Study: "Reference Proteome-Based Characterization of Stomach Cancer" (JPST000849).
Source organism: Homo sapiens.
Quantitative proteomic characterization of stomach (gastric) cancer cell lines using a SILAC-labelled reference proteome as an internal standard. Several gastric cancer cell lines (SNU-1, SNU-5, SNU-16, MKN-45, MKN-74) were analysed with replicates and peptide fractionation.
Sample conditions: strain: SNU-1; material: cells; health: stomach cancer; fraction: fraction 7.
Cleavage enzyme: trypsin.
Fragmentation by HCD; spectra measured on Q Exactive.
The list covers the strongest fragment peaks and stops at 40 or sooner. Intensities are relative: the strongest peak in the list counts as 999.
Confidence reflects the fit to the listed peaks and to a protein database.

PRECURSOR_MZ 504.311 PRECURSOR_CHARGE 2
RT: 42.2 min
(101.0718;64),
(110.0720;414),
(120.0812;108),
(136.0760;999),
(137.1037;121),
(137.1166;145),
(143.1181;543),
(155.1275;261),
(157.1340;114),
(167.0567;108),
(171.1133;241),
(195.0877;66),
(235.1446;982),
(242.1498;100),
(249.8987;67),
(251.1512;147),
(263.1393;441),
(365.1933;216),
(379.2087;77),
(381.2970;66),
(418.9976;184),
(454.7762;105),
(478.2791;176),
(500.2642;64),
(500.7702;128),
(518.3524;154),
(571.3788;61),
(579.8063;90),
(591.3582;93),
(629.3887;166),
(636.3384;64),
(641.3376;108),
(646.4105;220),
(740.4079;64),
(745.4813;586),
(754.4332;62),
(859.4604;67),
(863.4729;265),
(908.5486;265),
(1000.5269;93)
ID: VYVQHLLK[Label:13C(6)15N(2)]
Confidence: high
Molecular formula: C42[13C]6H78N10[15N]2O11
Monoisotopic mass: 1006.6055 Da
Intensity explained: 67%
Bond coverage: 7 of 7
Protein match: NADPH--cytochrome P450 reductase (POR, P16435)
Protein positions: 603-610
Taxon: Homo sapiens
Neutral mass: 1006.607 Da
Residues whose order the peaks leave open: none
Labelled peaks:
(101.0718;64) <imm Q>,
(110.0720;414) <imm H>,
(120.0812;108) <?>,
(136.0760;999) <imm Y>,
(137.1037;121) <?>,
(137.1166;145) <y1-18>,
(143.1181;543) <?>,
(155.1275;261) <y1>,
(157.1340;114) <?>,
(167.0567;108) <?>,
(171.1133;241) <?>,
(195.0877;66) <?>,
(235.1446;982) <a2>,
(242.1498;100) <?>,
(249.8987;67) <?>,
(251.1512;147) <internal HL>,
(263.1393;441) <b2>,
(365.1933;216) <internal VQH>,
(379.2087;77) <internal QHL>,
(381.2970;66) <y3>,
(418.9976;184) <?>,
(454.7762;105) <y7^2>,
(478.2791;176) <internal VQHL>,
(500.2642;64) <?>,
(500.7702;128) <?>,
(518.3524;154) <y4>,
(571.3788;61) <?>,
(579.8063;90) <?>,
(591.3582;93) <?>,
(629.3887;166) <y5-17>,
(636.3384;64) <?>,
(641.3376;108) <?>,
(646.4105;220) <y5>,
(740.4079;64) <b6>,
(745.4813;586) <y6>,
(754.4332;62) <?>,
(859.4604;67) <?>,
(863.4729;265) <?>,
(908.5486;265) <y7>,
(1000.5269;93) <?>